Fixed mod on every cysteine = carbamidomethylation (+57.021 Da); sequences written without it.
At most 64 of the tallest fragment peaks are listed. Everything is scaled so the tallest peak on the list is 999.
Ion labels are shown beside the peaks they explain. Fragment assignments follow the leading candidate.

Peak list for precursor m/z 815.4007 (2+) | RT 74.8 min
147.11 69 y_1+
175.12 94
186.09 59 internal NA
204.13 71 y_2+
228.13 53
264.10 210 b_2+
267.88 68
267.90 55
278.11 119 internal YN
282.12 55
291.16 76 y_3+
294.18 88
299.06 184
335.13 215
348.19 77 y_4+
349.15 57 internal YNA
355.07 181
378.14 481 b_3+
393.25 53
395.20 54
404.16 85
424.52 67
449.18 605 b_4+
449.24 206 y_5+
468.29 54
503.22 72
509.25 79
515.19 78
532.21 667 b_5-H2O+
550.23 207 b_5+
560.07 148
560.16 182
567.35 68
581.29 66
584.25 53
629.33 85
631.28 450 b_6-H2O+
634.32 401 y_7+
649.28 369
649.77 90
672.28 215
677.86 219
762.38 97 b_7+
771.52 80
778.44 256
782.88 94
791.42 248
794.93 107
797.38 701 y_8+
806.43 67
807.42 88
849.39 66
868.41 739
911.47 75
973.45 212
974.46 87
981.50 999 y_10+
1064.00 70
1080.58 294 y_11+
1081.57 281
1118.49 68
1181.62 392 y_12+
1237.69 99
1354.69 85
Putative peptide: [Carbamyl]-GYNATVLAYGQTGSGK - near certain
Monoisotopic mass: 1628.7794 Da
Share of listed intensity explained: 52%
Cleavages seen: 13 of 15

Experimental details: Origin (species): Homo sapiens. Experimental condition: strain: NB4; material: cells; medium: RPMI-1640; method: label-free nanoLC-MS/MS, Q Exactive, Top10 HCD. Enzyme used for proteolysis: trypsin. Frag. method: HCD.